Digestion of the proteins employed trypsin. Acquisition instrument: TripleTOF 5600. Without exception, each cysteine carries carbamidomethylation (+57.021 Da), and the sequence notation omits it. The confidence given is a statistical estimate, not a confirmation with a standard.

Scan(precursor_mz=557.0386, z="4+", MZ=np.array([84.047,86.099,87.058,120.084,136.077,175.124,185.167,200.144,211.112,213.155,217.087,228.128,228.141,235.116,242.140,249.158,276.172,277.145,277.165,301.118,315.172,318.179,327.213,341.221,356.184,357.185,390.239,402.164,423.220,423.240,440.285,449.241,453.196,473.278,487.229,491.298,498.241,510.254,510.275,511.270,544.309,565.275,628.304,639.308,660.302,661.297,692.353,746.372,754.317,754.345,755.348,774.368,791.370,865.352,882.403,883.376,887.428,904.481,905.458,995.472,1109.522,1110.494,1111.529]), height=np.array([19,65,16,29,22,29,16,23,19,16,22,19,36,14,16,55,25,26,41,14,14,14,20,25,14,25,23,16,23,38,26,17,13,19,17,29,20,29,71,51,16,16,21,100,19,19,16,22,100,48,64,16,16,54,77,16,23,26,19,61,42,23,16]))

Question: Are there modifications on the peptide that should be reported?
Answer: The answer is no.

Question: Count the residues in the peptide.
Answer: Peptide length = 19 residues.

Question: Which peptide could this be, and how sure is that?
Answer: IYLTADNLVLNLQDESFTR 99%

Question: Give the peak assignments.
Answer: 423.24 = y3+; 510.28 = y4+; 639.31 = y5+; 754.35 = y6+; 882.40 = y7+; 995.47 = y8+; 498.24 = y8++; 1109.52 = y9+; 390.24 = b3+; 904.48 = b8+; 865.35 = y7-NH3+; 473.28 = b4-H2O+; 544.31 = b5-H2O+; 774.37 = b7-NH3+; 249.16 = a2+; 301.12 = internal ADN; 341.22 = internal LNL; 402.16 = internal TADN; 440.29 = internal NLVL; 449.24 = internal YLTA; 86.10 = Imm-L/I; 120.08 = Imm-F; 136.08 = Imm-Y

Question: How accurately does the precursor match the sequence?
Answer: The computed m/z is 557.0417; the error is therefore -5.5 ppm.

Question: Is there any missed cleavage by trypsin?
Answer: None present.